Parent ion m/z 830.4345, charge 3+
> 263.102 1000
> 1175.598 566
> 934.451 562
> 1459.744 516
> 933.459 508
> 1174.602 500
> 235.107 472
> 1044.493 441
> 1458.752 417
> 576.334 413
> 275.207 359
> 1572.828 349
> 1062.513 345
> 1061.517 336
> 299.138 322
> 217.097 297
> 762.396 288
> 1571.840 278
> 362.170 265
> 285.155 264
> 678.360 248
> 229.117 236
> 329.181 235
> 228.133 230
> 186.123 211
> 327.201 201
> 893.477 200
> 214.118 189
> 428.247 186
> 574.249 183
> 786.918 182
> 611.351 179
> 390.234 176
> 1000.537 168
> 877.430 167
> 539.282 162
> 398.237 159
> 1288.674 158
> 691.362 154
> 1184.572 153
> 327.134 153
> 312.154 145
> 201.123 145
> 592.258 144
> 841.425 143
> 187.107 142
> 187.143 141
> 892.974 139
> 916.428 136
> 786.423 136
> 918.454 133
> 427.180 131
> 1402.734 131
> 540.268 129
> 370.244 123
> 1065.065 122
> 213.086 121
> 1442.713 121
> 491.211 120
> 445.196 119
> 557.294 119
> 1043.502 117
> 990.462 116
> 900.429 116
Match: FDVETINVLGNIIQGNADSVDKK
Reliability: 99%
Modified residues: none | Chemical formula: C108H177N29O38 | Calculated mass: 2488.2809 Da | Error: +0.3 ppm | Bonds covered: 15 of 22 | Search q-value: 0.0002 | Source protein: Larval serum protein 2 (Lsp2, Q24388) | Taxon: Drosophila melanogaster | Precursor neutral mass: 2488.282 Da
Annotation: y2 = 275.207, y3 = 390.234, y5 = 576.334, y6 = 691.362, y7 = 762.396, y9 = 933.459, y10 = 1061.517, y11 = 1174.602, y14 = 1458.752, y15 = 1571.840, y15^2 = 786.423, y17^2 = 892.974, b2 = 263.102, b3 = 362.170, b4 = 491.211, b5 = 592.258, b8 = 918.454, y3-NH3^2 = 187.107, y9-NH3 = 916.428, y10-H2O = 1043.502, y10-NH3 = 1044.493, b5-H2O = 574.249, a2 = 235.107, internal NV-CO = 186.123, internal VE-CO = 201.123, internal NV = 214.118, internal IN = 228.133, internal VE = 229.117, internal LGN = 285.155, internal INV = 327.201, internal TIN = 329.181, internal LGNI = 398.237, internal TINV = 428.247, y15^2 iso1 = 786.918, y17^2 iso1 = 893.477, y10 iso1 = 1062.513, y11 iso1 = 1175.598, y14 iso1 = 1459.744

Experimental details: The sample analysed here came from Drosophila melanogaster. The sample: material: larval hemolymph; genotype: fat body Mgat2-V5-TurboID (Golgi-targeted); treatment: wing disc ablation. The digesting enzyme was trypsin. MS instrument: Q Exactive | fragmentation: HCD.